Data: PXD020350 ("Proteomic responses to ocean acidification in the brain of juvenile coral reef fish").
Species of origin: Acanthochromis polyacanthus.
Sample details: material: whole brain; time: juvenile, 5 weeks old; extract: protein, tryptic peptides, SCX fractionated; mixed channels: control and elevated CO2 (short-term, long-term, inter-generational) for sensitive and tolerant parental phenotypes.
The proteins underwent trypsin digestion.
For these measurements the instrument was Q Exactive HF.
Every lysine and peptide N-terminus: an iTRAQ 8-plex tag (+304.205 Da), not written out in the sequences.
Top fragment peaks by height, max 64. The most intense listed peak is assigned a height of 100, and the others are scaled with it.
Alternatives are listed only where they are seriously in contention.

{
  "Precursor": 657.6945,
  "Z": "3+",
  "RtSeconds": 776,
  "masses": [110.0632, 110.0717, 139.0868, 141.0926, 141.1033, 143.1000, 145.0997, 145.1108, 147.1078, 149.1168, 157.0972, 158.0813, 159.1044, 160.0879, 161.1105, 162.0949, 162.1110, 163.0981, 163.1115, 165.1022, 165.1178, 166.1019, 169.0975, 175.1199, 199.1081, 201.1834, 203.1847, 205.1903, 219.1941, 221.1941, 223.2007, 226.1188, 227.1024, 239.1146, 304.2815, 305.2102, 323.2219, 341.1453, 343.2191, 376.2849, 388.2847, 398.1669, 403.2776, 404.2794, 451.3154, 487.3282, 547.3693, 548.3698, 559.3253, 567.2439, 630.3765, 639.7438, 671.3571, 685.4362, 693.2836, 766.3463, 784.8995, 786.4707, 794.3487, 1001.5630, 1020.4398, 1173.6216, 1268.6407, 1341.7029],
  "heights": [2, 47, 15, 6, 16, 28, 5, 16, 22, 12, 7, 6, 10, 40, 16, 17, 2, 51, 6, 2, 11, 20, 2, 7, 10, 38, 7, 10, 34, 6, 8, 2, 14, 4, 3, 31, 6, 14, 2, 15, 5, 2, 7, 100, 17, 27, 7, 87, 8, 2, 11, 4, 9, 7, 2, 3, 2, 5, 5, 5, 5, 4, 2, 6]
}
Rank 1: VPEPAGDGSATHPK (high)
Mods: only the fixed ones; Molecular formula: C72[13C]14H139N23[15N]2O27; Intensity explained: 41%; Cleavages seen: 8 of 13; Precursor neutral mass: 1970.062 Da
Marked peaks: 451.3154 y1, 548.3698 y2, 685.4362 y3, 343.2191 y3(2+), 786.4707 y4, 1001.5630 y7, 1173.6216 y9, 1341.7029 y11, 671.3571 y11(2+), 404.2794 b1, 630.3765 b3, 1268.6407 b11-H2O, 376.2849 a1, 226.1188 PAG internal, 341.1453 PAGD internal, 398.1669 PAGDG internal, 567.2439 PEPAGD internal, 110.0717 imm(H), 305.2102 cleaved tag